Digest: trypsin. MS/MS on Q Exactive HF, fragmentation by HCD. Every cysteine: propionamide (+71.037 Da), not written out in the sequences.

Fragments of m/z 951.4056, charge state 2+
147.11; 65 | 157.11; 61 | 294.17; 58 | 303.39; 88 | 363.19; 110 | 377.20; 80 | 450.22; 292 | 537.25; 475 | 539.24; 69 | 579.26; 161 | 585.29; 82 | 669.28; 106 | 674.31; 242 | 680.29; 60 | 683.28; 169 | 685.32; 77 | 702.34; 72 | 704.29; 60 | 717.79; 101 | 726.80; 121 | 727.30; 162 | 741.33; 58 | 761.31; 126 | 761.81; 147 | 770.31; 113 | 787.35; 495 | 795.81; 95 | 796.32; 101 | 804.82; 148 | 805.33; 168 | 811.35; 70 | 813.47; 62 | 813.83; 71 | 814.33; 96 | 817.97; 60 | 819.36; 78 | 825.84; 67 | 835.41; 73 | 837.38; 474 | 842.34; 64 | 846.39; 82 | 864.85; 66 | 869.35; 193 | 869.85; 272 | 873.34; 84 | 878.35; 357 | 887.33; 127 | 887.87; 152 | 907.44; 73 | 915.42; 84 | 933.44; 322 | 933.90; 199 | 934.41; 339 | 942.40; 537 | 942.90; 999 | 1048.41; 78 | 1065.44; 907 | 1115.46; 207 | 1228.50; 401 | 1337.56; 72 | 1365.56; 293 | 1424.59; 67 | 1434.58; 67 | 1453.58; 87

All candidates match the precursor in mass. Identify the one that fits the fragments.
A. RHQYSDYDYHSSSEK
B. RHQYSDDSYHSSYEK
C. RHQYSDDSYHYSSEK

Chosen: A (RHQYSDYDYHSSSEK).

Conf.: 0.99
Assignments:
147.11,y1
294.17,b2
363.19,y3
450.22,y4
537.25,y5
585.29,b4
674.31,y6
683.28,b10(2+)
717.79,b11-H2O(2+)
726.80,b11(2+)
727.30,b11(2+)+i
761.31,b12-H2O(2+)
761.81,b12-NH3(2+)
770.31,b12(2+)
787.35,b6
795.81,y13-H2O(2+)
796.32,y13-NH3(2+)
804.82,y13(2+)
805.33,b13-NH3(2+)
813.83,b13(2+)
819.36,y7-H2O
837.38,y7
864.85,y14-NH3(2+)
869.35,b14-H2O(2+)
869.85,b14-NH3(2+)
873.34,y14(2+)
878.35,b14(2+)
942.40,parent-H2O(2+)
942.90,parent-NH3(2+)
1048.41,b8-NH3
1065.44,b8
1115.46,y9
1228.50,b9
1337.56,a10
1365.56,b10
1434.58,b11-H2O